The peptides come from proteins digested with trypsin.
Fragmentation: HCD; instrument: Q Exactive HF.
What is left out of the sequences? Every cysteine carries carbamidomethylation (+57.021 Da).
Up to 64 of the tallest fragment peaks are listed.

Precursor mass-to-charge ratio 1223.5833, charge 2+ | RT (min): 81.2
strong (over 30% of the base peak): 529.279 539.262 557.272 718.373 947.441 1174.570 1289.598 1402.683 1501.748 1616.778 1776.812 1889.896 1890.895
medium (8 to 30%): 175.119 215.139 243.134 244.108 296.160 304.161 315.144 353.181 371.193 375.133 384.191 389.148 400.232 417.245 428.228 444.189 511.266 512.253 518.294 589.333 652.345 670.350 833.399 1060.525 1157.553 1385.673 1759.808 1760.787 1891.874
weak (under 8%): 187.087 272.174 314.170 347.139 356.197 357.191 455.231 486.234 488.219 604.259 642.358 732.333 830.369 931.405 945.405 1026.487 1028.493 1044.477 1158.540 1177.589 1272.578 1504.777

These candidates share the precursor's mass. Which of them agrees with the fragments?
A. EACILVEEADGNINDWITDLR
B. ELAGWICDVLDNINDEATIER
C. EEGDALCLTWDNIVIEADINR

B = ELAGWICDVLDNINDEATIER. Ion matches (b and y): 2 for A, 23 for B and 1 for C.

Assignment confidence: 99%
Annotation:
y1: 175.119
a2: 215.139
b2: 243.134
GW internal: 244.108
b3-H2O: 296.160
y2: 304.161
b3: 314.170
AGW internal: 315.144
b4-H2O: 353.181
GWI internal: 357.191
b4: 371.193
CDV internal: 375.133
ICD internal: 389.148
y3: 417.245
LAGW internal: 428.228
ICDV internal: 488.219
y4: 518.294
a5: 529.279
b5-H2O: 539.262
b5: 557.272
y5: 589.333
a6: 642.358
b6-H2O: 652.345
b6: 670.350
y6: 718.373
y7: 833.399
b8: 945.405
y8: 947.441
b9: 1044.477
y9: 1060.525
y10: 1174.570
y11: 1289.598
y12: 1402.683
y13: 1501.748
y14: 1616.778
y15: 1776.812
y16: 1889.896
y16 13C: 1890.895